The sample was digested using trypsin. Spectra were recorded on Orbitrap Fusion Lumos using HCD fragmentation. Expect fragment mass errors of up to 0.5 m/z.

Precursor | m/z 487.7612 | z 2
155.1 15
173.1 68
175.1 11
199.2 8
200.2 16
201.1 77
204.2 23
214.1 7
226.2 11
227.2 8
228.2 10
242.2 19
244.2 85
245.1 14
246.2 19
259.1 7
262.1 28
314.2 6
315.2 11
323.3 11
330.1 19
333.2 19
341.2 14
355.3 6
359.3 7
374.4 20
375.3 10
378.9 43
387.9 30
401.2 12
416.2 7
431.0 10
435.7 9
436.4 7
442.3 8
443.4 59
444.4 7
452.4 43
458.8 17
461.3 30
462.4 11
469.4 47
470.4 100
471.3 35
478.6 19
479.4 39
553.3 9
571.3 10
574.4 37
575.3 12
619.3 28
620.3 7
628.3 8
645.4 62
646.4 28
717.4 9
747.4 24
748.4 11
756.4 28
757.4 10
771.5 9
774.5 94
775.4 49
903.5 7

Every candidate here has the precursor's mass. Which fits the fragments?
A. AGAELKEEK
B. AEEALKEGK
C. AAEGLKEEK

B, namely AEEALKEGK. Series b and y, matched ions: 8 for A, 14 for B and 5 for C.

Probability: 0.99
Identified fragments: 173.1 a2, 201.1 b2, 204.2 y2, 314.2 y6-H2O^2+, 315.2 y3-H2O, 323.3 y6^2+, 330.1 b3, 333.2 y3, 387.9 y7^2+, 401.2 b4, 452.4 y8^2+, 461.3 y4, 462.4 y4 13C, 574.4 y5, 575.3 y5 13C, 645.4 y6, 646.4 y6 13C, 756.4 y7-H2O, 771.5 b7, 774.5 y7, 775.4 y7 13C, 903.5 y8